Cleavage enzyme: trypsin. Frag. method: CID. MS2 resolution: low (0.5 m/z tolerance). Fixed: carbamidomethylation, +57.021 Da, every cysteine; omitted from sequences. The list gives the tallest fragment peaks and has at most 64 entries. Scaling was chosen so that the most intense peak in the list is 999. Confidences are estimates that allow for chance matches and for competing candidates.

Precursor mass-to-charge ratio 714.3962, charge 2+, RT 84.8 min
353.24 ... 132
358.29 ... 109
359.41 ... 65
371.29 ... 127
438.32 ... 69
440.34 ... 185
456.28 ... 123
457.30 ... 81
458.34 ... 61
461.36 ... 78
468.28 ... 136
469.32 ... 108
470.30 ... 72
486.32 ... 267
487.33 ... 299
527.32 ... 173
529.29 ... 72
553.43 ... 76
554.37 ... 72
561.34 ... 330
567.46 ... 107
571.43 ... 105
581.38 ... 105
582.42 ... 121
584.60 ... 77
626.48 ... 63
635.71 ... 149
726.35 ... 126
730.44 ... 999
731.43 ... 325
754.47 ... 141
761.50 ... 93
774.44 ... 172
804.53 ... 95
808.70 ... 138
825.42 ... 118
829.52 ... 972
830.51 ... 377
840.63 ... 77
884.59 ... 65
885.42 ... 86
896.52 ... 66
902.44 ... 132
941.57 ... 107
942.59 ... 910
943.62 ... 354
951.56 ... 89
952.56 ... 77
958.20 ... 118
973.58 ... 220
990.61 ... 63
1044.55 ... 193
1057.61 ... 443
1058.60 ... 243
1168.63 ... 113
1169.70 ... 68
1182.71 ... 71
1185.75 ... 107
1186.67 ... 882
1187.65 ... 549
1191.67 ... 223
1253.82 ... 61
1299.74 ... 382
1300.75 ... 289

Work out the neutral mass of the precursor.
1426.778 Da. Working: subtract the proton mass 1.00728 from the m/z, then multiply by 2.

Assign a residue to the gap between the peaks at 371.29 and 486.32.
Gap 115.03: aspartate (D), residue mass 115.03.

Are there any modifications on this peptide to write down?
Negative.

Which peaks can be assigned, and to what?
487.33: y_4, 730.44: y_6, 829.52: y_7, 942.59: y_8, 1057.61: y_9, 529.29: y_9 2+, 1186.67: y_10, 1299.74: y_11, 371.29: b_3, 486.32: b_4, 941.57: b_8, 1182.71: b_10, 1253.82: b_11, 1168.63: y_10-H2O, 353.24: b_3-H2O, 468.28: b_4-H2O, 581.38: b_5-H2O, 582.42: b_5-NH3, 571.43: a_5, 731.43: y_6 isotope, 830.51: y_7 isotope, 943.62: y_8 isotope, 1058.60: y_9 isotope, 1187.65: y_10 isotope, 1300.75: y_11 isotope

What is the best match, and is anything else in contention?
1. KIEDLVNEQIAR (firm)